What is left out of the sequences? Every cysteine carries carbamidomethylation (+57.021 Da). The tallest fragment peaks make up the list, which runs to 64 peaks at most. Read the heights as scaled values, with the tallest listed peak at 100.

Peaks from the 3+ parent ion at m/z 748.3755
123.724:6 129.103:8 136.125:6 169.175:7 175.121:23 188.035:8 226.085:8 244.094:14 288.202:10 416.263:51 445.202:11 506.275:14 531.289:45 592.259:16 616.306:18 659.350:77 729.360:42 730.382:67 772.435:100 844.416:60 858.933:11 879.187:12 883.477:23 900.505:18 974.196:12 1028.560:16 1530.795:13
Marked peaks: y1 +R at 175.121, y2 +L at 288.202, y3 +Q at 416.263, y4 +D at 531.289, y5 +Q at 659.350, y6 +L at 772.435, y7 +Q at 900.505, y8 +Q at 1028.560, b5 at 616.306, b7 +LD at 844.416, y7-NH3 at 883.477, y8-NH3²⁺ at 506.275, internal-DQ at 244.094
Leading candidate: ERTQTLDQENQQLQDQLR (99%)
Elemental formula: C90H151N31O36
Calculated monoisotopic mass: 2242.0938 Da
Explained intensity: 67%
Bond coverage: 10 of 17
Measured neutral mass: 2242.105 Da

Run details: The sample material stems from Homo sapiens. Protein digestion was performed with trypsin. Fragmentation method: HCD.